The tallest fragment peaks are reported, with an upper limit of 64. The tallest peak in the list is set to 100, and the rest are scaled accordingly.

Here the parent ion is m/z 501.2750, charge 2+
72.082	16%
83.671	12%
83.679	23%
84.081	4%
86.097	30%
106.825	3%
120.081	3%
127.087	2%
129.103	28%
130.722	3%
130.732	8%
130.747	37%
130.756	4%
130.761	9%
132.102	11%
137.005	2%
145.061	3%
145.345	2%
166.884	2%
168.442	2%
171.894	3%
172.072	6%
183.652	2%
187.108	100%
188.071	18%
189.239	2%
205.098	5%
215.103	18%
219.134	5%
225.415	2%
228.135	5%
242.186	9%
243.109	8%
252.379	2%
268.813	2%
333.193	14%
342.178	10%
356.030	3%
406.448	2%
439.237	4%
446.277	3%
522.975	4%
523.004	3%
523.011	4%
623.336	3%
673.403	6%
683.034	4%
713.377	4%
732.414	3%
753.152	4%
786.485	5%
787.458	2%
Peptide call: DVNGAVLKW, high, 99%
Modified residues: none
Calculated monoisotopic mass: 1000.5342 Da
Share of listed intensity explained: 50%
Bonds covered: 5 of 8
Protein: Sterile alpha motif domain-containing protein 9 (SAMD9, Q5K651)
Taxon: Homo sapiens
Precursor neutral mass: 1000.535 Da
Stretches of unproven order: D1-V2, G4-V6
Fragment assignments: {"187.108": "a(2)", "86.097": "L/I immonium", "215.103": "b(2)", "72.082": "V immonium", "333.193": "y(2)", "342.178": "VNGA internal", "242.186": "LK internal", "243.109": "NGA internal", "673.403": "y(6)", "172.072": "NG internal", "205.098": "y(1)", "228.135": "GAV internal", "84.081": "K-NH3 immonium", "446.277": "y(3)"}

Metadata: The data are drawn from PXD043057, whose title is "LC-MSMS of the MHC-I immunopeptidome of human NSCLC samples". The sample is from Homo sapiens. Experimental condition: material: lung tumor tissue; clinical group: non-small cell lung carcinoma; extract: MHC class I immunoprecipitation (W6/32), eluted peptides. No protease was added before measurement. Analysis was carried out on orbitrap.